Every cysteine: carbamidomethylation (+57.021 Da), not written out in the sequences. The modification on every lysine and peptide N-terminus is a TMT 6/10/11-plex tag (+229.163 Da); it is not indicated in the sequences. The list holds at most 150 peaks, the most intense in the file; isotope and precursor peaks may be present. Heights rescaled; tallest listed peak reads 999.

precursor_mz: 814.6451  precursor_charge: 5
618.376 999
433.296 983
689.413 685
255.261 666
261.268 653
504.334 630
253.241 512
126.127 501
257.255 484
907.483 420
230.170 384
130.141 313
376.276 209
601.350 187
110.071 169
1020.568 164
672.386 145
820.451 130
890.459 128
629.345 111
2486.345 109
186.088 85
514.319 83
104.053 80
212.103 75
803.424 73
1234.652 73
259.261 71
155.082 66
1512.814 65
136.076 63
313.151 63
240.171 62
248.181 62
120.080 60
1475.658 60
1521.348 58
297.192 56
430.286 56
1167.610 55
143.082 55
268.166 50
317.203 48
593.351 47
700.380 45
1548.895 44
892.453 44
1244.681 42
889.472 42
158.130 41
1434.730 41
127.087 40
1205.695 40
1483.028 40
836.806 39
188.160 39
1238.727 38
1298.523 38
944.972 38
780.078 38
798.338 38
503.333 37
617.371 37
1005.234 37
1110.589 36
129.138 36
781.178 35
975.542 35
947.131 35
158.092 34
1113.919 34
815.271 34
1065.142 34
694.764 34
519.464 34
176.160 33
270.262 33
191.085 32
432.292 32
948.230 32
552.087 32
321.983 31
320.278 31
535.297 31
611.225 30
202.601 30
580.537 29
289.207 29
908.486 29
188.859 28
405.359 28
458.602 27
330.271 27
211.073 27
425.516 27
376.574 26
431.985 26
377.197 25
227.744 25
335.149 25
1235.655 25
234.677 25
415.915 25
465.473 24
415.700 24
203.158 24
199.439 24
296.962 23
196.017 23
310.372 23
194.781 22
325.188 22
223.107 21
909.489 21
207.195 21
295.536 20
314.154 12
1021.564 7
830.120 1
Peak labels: y1 (376.276), y2 (433.296), y3 (504.334), y4 (618.376), y5 (689.413), y6 (820.451), y7 (907.483), y8 (1020.568), b1 (317.203), b2 (430.286), b3 (593.351), b9 (1512.814), y4-NH3 (601.350), y5-NH3 (672.386), y6-NH3 (803.424), y7-H2O (889.472), y7-NH3 (890.459), a1 (289.207), GP-CO internal (127.087), GP internal (155.082), AN-CO internal (158.092), AN internal (186.088), GPG internal (212.103), PGI internal (268.166), TGPG internal (313.151), GPGI internal (325.188), imm. M (104.053), imm. H (110.071), imm. F (120.080), imm. Y (136.076), tag ion (230.170), reporter ion (126.127), reporter ion (129.138), reporter ion (130.141), TGPG internal M+1 (314.154), y7 M+1 (908.486), y7 M+2 (909.489), y8 M+1 (1021.564)
Interpretation: SIYGNKFEDENFKLNHTGPGILSMANAGK 90%
Mods: only the fixed ones
Elemental formula: C171[13C]16H294N42[15N]4O52S
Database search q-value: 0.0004
Protein match: Peptidyl-prolyl cis-trans isomerase (MGAL_10B026660, A0A8B6BIH5)
Position in protein: 91-119
Protein's organism: Mytilus galloprovincialis
Residues the ladder does not order: G4-D9, E10-I21

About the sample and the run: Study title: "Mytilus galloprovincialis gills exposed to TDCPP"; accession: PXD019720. Sample source (organism): Mytilus galloprovincialis. The sample: run type: fraction series; material: gills; mixed conditions: control, solvent control (acetone) and TDCPP 10 µg/L at 7 and 28 days; extract: high pH reversed-phase peptide fraction; fraction: fraction 8. The protein sample was treated with trypsin for digestion. The instrument was LTQ Orbitrap Elite.